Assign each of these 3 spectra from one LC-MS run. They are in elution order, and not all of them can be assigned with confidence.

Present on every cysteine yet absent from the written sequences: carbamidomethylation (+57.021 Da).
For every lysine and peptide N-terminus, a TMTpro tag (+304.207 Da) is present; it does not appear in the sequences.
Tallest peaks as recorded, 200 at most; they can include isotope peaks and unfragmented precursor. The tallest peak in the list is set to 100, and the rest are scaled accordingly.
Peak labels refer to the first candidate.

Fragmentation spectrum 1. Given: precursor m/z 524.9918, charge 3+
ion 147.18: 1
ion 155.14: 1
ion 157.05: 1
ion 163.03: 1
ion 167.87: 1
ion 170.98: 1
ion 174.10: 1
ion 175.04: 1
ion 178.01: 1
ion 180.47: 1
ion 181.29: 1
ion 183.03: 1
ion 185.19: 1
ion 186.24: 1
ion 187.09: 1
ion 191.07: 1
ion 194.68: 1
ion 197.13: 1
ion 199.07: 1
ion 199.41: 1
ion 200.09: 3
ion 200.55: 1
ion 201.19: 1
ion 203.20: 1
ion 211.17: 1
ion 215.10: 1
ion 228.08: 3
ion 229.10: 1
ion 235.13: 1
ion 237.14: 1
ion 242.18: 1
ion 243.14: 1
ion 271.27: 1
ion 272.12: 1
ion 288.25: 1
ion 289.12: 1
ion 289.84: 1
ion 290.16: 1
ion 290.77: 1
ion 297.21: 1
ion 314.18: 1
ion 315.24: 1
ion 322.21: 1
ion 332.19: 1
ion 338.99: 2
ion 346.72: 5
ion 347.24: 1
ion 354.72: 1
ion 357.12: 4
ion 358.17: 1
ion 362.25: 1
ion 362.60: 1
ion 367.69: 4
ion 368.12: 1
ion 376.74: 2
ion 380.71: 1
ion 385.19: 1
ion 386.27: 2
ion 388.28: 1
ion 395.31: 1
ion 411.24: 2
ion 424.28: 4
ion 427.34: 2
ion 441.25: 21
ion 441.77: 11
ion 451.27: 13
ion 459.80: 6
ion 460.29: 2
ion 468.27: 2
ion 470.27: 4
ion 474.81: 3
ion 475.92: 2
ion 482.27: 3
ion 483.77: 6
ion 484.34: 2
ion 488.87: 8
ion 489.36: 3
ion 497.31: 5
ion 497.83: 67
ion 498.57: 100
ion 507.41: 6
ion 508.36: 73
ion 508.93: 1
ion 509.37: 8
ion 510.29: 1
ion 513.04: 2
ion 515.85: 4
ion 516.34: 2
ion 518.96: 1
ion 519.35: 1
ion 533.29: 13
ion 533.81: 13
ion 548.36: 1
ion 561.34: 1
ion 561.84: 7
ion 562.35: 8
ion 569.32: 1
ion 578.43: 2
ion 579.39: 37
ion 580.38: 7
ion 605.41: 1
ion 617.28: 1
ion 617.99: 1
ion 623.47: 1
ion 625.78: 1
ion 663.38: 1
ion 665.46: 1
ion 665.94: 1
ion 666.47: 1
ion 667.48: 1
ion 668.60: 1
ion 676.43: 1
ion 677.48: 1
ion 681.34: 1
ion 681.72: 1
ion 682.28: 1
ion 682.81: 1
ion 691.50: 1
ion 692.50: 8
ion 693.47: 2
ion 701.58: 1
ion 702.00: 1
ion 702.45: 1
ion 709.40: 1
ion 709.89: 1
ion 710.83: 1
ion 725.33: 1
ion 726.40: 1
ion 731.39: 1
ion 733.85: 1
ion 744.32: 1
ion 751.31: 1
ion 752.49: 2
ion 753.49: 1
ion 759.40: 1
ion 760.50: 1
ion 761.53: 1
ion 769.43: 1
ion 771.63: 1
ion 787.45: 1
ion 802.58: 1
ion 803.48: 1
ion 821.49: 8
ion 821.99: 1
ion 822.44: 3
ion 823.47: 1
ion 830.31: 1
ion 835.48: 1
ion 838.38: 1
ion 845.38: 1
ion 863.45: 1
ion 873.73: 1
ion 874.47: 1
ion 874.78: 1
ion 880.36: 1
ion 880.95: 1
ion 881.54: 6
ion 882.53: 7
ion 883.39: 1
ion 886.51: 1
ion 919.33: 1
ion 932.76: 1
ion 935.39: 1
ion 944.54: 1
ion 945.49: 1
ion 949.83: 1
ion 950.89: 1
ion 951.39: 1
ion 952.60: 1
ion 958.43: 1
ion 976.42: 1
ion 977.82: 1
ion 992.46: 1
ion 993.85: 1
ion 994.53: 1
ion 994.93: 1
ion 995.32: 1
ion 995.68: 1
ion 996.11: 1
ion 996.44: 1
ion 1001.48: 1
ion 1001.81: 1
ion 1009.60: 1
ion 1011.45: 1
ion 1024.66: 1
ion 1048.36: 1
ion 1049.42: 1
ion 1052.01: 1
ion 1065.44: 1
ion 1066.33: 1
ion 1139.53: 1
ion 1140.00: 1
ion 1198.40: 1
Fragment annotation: nothing assigned
Candidate peptides: none found

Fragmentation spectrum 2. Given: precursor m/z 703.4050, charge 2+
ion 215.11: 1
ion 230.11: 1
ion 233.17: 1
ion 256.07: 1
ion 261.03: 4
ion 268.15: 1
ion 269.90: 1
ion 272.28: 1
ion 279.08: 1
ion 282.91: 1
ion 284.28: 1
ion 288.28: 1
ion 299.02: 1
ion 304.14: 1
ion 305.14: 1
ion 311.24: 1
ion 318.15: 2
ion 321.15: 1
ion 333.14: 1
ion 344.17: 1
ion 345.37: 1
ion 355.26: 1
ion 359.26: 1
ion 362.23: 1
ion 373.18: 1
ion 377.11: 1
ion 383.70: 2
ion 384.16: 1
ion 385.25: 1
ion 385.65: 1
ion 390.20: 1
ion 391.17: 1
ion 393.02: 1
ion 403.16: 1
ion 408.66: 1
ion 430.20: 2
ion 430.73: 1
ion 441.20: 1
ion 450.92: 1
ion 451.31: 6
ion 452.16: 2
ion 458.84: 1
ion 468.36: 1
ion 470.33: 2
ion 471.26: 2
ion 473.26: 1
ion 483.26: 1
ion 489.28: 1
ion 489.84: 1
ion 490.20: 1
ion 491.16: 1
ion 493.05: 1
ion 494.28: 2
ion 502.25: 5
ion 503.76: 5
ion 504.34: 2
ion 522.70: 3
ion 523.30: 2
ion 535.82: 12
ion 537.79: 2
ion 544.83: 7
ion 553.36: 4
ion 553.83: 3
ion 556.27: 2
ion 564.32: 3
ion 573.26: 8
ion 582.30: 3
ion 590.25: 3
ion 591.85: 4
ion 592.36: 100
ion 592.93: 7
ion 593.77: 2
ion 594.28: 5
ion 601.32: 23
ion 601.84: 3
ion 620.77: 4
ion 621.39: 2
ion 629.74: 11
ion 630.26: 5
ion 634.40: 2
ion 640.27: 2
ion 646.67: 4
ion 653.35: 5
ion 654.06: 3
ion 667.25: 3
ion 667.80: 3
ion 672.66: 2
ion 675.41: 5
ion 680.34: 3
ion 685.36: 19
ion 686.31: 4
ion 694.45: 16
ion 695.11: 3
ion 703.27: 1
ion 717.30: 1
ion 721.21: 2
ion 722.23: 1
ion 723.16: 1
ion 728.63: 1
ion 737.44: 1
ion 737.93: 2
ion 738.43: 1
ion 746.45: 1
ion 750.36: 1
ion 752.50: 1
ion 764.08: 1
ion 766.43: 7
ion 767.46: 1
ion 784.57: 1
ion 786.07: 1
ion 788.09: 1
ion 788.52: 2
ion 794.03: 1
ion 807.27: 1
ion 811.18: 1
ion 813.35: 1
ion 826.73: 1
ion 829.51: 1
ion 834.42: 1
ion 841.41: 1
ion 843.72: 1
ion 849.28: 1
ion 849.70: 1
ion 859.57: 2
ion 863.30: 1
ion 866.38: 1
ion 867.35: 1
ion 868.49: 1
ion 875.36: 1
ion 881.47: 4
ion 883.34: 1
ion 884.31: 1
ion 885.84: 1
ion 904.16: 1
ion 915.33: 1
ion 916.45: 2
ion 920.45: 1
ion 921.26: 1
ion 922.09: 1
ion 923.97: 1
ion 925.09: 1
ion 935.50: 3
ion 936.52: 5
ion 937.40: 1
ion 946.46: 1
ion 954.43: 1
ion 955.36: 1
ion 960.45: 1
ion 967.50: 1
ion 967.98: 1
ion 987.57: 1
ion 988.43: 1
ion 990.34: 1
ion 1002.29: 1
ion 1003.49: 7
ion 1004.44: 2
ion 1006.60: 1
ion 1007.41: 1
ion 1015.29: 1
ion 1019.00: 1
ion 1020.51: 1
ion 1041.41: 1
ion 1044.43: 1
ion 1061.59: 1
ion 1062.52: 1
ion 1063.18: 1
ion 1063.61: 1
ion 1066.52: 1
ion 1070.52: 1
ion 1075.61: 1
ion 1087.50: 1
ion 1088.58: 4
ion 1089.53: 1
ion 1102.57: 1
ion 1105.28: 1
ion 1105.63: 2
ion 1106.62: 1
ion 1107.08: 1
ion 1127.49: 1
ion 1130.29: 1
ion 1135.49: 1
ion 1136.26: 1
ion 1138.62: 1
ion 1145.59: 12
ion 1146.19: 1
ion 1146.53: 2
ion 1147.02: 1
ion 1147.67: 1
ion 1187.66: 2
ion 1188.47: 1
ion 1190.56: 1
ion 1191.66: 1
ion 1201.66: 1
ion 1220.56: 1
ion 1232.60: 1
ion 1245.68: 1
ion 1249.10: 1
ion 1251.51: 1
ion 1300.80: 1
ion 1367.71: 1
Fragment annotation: nothing assigned
Candidate peptides: no confident match

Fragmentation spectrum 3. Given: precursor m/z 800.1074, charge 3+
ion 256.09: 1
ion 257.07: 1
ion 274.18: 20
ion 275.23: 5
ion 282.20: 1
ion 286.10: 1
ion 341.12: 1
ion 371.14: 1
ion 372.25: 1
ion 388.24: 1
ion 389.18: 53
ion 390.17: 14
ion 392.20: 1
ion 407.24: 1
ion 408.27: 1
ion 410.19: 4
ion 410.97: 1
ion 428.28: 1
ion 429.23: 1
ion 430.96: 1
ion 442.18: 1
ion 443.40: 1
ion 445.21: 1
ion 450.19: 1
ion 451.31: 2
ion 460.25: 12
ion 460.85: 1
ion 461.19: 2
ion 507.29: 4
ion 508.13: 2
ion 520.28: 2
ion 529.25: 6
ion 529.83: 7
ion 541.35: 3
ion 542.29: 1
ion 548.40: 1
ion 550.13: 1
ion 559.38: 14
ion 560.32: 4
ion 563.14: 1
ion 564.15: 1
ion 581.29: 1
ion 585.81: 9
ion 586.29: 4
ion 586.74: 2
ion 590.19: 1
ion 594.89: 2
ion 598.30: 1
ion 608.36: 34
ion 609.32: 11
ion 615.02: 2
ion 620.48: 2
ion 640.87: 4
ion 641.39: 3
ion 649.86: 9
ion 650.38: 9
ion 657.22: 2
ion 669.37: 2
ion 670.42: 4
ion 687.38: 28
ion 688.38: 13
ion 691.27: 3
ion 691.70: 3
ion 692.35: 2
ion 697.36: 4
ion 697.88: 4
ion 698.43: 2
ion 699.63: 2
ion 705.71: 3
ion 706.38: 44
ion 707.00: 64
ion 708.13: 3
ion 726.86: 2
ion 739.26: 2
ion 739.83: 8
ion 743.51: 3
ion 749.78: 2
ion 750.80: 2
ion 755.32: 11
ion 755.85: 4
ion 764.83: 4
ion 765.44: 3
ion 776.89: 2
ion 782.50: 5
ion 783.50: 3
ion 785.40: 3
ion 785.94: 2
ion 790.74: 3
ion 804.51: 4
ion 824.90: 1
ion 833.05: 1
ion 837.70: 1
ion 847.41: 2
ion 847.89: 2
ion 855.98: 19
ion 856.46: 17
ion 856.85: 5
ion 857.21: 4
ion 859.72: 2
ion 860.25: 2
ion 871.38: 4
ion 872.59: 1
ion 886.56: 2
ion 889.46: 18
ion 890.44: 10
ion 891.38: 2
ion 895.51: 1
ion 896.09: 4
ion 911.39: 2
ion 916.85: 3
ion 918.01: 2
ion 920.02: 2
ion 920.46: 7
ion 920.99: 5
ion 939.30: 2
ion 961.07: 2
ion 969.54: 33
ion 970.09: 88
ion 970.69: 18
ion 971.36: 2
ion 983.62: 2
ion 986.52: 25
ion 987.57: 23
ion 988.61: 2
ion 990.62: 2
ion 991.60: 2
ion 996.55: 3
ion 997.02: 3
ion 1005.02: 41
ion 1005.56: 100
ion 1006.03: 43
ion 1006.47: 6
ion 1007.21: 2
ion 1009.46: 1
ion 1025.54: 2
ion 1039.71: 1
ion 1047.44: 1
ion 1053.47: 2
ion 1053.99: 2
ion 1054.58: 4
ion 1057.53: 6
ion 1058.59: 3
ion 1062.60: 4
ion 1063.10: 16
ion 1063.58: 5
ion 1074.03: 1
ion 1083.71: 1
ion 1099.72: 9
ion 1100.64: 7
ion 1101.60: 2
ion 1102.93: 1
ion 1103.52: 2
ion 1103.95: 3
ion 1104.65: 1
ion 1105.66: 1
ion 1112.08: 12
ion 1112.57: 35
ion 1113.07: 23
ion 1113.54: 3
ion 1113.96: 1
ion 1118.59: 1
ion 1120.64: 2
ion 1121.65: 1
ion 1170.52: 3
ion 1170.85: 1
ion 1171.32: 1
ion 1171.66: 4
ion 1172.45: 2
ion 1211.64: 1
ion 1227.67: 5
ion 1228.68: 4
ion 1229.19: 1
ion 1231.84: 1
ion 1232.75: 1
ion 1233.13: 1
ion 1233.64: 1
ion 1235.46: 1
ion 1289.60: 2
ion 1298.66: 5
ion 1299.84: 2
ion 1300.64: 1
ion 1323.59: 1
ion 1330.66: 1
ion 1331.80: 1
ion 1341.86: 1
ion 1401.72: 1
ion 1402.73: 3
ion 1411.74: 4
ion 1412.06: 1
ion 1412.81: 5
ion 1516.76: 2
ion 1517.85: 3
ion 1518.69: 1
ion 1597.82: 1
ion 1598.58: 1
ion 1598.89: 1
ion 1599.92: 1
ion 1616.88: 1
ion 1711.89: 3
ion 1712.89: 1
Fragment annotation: nothing assigned
Candidate peptides: unknown

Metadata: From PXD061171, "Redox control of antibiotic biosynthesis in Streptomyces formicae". The sample derives from Streptomyces formicae. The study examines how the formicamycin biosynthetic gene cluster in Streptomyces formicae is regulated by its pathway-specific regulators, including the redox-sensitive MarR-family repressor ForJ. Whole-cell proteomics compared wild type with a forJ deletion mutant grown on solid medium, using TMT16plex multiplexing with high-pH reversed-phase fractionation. Sample conditions: material: whole-cell biomass; medium: SFM agar; time: 5 days growth. The proteins were cleaved with trypsin. Note that the data were acquired on Orbitrap Eclipse with CID fragmentation. Fragment m/z values are accurate only to about 0.5.